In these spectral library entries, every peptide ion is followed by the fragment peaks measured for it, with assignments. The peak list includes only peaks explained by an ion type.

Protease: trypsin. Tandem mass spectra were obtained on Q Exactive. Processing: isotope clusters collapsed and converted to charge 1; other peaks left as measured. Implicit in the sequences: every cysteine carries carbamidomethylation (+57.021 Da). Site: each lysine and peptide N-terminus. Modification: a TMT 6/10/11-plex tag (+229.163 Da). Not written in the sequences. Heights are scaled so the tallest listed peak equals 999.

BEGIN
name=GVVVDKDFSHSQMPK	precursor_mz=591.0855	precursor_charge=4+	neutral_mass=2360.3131
120.081/96 immonium F
230.170/905 tag ion
237.168/73 y(2)^2
376.275/419 y(1)
386.260/120 b(2)
473.328/999 y(2)
485.328/141 b(3)
584.397/48 b(4)
604.369/141 y(3)
699.423/151 b(5)
819.459/85 y(5)
1056.680/89 b(6)
1171.708/833 b(7)
1290.781/118 a(8)
1318.776/293 b(8)
1377.814/313 a(9)
1387.797/315 b(9)-H2O
1405.808/614 b(9)
1601.902/66 a(11)
1611.888/166 b(11)-H2O
1629.905/115 b(11)
1757.956/65 b(12)
END
Est. probability: 0.99